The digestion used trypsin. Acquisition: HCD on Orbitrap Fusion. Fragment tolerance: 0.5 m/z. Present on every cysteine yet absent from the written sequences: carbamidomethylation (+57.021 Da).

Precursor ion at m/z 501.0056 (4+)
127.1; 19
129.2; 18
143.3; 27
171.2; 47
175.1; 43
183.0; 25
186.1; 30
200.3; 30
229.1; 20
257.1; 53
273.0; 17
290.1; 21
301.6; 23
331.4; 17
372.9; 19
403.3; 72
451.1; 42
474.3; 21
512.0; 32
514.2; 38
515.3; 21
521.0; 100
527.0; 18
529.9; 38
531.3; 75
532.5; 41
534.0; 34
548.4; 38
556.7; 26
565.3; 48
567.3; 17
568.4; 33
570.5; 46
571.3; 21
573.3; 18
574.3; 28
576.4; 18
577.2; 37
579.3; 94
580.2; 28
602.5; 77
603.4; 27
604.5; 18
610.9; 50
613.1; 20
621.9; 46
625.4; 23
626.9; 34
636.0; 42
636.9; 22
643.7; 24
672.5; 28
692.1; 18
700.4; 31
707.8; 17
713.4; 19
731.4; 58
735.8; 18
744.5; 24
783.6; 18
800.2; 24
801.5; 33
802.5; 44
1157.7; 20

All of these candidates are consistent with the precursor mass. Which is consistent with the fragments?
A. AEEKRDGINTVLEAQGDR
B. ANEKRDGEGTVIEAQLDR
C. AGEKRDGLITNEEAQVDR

Choose B, ANEKRDGEGTVIEAQLDR. Per candidate, the matched b and y ions number 6 for A, 20 for B and 10 for C.

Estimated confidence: 0.99
Fragment matches:
m/z 175.1: y(1)
m/z 290.1: y(2)
m/z 403.3: y(3)
m/z 531.3: y(4)
m/z 602.5: y(5)
m/z 731.4: y(6)
m/z 186.1: b(2)
m/z 451.1: b(8)^2
m/z 529.9: b(10)^2
m/z 1157.7: b(11)
m/z 579.3: b(11)^2
m/z 636.0: b(12)^2
m/z 700.4: b(13)^2
m/z 735.8: b(14)^2
m/z 800.2: b(15)^2
m/z 534.0: b(15)^3
m/z 273.0: y(2)-17
m/z 713.4: y(6)-18
m/z 603.4: y(5) 13C